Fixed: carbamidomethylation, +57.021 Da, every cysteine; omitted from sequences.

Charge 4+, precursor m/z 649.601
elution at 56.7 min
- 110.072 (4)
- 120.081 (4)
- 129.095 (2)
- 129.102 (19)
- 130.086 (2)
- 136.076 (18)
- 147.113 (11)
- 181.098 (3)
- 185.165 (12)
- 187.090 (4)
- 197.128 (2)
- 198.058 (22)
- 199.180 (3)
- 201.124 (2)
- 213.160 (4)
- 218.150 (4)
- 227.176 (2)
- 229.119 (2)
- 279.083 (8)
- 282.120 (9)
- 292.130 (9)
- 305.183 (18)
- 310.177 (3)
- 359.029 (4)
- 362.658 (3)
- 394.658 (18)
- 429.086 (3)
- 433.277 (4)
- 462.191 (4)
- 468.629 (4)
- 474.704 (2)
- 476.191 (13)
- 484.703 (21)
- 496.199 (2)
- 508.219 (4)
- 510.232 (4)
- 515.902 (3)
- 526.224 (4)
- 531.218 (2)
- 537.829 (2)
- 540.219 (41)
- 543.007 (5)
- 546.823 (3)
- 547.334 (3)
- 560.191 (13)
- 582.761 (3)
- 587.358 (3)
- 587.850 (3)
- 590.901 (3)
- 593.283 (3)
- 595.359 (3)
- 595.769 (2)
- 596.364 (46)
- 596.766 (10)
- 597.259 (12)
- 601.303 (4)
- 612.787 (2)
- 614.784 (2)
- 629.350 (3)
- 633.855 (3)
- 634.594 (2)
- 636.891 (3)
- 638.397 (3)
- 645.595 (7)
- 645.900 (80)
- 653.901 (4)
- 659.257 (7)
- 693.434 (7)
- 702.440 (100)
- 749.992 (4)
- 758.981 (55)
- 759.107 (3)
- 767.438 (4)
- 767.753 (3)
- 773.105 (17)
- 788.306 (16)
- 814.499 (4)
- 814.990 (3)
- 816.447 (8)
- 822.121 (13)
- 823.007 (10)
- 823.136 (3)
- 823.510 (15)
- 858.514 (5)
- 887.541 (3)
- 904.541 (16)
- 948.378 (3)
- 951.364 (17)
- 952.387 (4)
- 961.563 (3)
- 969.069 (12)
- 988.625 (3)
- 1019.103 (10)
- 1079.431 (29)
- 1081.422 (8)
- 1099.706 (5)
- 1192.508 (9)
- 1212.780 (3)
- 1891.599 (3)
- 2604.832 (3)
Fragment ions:
- 147.113: y(1) +K
- 218.150: y(2) +A
- 305.183: y(3) +S
- 433.277: y(4) +K
- 546.823: y(10)++
- 596.364: y(11)++ +V
- 645.900: y(12)++ +V
- 702.440: y(13)++ +L
- 468.629: y(13)+++
- 758.981: y(14)++ +I
- 823.007: y(15)++ +Q
- 904.541: y(16)++ +Y
- 969.069: y(17)++ +E
- 773.105: y(21)+++
- 279.083: b(2) +M(+15.99)M
- 560.191: b(5) +SGH
- 659.257: b(6) +V
- 788.306: b(7) +E
- 394.658: b(7)++
- 951.364: b(8) +Y
- 476.191: b(8)++
- 1079.431: b(9) +Q
- 540.219: b(9)++
- 1192.508: b(10) +I
- 596.766: b(10)++
- 129.102: y(1)-H2O
- 130.086: y(1)-NH3
- 201.124: y(2)-NH3
- 537.829: y(10)-H2O++
- 587.358: y(11)-H2O++
- 587.850: y(11)-NH3++
- 636.891: y(12)-H2O++
- 693.434: y(13)-H2O++
- 749.992: y(14)-H2O++
- 814.499: y(15)-NH3++
- 496.199: b(5)-CH4SO
- 531.218: b(9)-H2O++
- 185.165: int(LV-CO)
- 199.180: int(IL-CO)
- 213.160: int(LV)
- 227.176: int(IL)
- 229.119: int(VE)
- 282.120: int(SGH)
- 292.130: int(YQ)
- 110.072: imm H
- 120.081: imm F
- 136.076: imm Y
- 823.510: y(15)++ 13C
Putative peptide: M(+15.99)MSGHVEYQILVVTRLAAFKSAK [0.75] or MM(+15.99)SGHVEYQILVVTRLAAFKSAK [0.25]
From protein: HCLS1-binding protein 3 (HS1BP3, Q53T59)

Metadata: Sample: Homo sapiens. enzyme=trypsin. Method used for fragmentation: HCD.